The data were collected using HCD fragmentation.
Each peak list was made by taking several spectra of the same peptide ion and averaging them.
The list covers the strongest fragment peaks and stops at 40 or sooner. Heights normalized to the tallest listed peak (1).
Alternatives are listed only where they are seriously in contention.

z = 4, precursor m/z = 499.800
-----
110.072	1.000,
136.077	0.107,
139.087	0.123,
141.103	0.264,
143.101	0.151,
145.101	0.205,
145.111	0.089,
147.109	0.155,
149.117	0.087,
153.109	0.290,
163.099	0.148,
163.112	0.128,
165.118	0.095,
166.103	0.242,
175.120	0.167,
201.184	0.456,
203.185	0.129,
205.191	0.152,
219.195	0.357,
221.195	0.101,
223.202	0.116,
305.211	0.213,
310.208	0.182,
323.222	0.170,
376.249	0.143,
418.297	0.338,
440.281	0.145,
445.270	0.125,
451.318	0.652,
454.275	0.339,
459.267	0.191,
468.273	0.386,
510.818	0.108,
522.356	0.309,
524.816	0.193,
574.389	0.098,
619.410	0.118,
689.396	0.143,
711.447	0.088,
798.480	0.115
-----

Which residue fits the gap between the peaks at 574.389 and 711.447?
Gap: 137.058 | Match: histidine (H) | Residue mass: 137.059

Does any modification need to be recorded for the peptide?
Yes, the peptide carries an iTRAQ 8-plex tag on the N-terminus and an iTRAQ 8-plex tag on K13.

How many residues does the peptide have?
It contains 13 residues.

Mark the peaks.
H immonium (110.072), cleaved tag (305.211), y_3^2 (310.208), b_1 (418.297), y_1 (451.318), b_6-18^2 (459.267), b_6^2 (468.273), y_2 (522.356), b_7^2 (524.816), b_3 (574.389), y_3 (619.410), b_10^2 (689.396), b_4 (711.447), b_5 (798.480)

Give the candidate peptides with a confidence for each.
{"[iTRAQ8plex]-LVGHSHLLTDPAK[iTRAQ8plex]": 0.99}